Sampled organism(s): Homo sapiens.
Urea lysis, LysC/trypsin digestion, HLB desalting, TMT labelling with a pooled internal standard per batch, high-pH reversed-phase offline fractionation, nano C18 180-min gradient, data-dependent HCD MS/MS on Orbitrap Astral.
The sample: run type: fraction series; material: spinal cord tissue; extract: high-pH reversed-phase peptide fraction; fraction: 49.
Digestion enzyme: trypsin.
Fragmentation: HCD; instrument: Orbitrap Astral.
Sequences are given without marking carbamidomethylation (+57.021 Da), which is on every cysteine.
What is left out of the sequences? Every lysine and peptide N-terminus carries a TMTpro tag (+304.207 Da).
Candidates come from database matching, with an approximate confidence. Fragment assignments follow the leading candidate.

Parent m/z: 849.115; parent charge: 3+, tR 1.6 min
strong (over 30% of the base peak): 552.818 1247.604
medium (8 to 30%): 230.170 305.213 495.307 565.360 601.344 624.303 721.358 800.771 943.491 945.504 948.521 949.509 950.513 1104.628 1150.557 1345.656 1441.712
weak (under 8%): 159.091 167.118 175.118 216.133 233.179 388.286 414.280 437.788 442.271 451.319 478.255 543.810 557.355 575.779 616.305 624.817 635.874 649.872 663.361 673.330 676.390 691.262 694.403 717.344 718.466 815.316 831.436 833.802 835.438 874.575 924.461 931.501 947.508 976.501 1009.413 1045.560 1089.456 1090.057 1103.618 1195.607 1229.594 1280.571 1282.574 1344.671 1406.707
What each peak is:
y1 +K	451.319
y2 +N	565.360
y3 +E	694.403
y5 +DD	924.461
y7 +PE	1150.557
y7++	575.779
y8 +P	1247.604
y8++	624.303
y9 +P	1344.671
y10 +P	1441.712
y10++	721.358
b1 +H	442.271
b2 +K	874.575
b2++	437.788
b3++ +D	495.307
b4 +D	1104.628
b4++	552.818
b5++ +P	601.344
b6++ +P	649.872
y3-H2O	676.390
y8-H2O	1229.594
b4-H2O++	543.810
a1	414.280
internal KDD	663.361
cleaved tag	305.213
Likeliest peptide: HKDDPPPPEDDENK
Reliability: confident
Modifications: only the fixed ones
Share of listed intensity explained: 58%
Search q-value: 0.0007
Species: Homo sapiens
Peptide ends: one end was not made by the enzyme
Order not fixed by the main ion series: P8-E9